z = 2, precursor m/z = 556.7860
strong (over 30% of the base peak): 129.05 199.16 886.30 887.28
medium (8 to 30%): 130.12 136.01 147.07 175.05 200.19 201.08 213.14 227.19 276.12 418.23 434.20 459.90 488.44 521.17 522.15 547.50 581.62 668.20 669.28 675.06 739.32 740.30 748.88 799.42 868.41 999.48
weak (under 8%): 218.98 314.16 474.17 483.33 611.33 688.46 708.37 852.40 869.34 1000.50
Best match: IISMFSGTEK
Conf.: near certain, 99%
Modifications: none | Elemental formula: C49H81N11O16S | Precursor error: -0.8 ppm | Matched intensity: 68% | Cleavages seen: 8 of 9 | Order not shown by the fragments: G7-T8
Identified fragments:
ion	m/z
y8	886.30
a2	199.16
y8 isotope	887.28
y1-H2O	129.05
y6	668.20
b2	227.19
y5	521.17
y1	147.07
y4	434.20
y6 isotope	669.28
y9	999.48
y7	799.42
y2	276.12
y8-H2O	868.41
y9 isotope	1000.50
b3	314.16
a7	708.37

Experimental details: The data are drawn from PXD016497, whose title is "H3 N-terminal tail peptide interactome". Species of origin: Xenopus laevis. Digestion protease: trypsin. Instrument: Orbitrap Fusion; fragmentation: HCD. Fragment masses are of low resolution, good to about 0.5 m/z.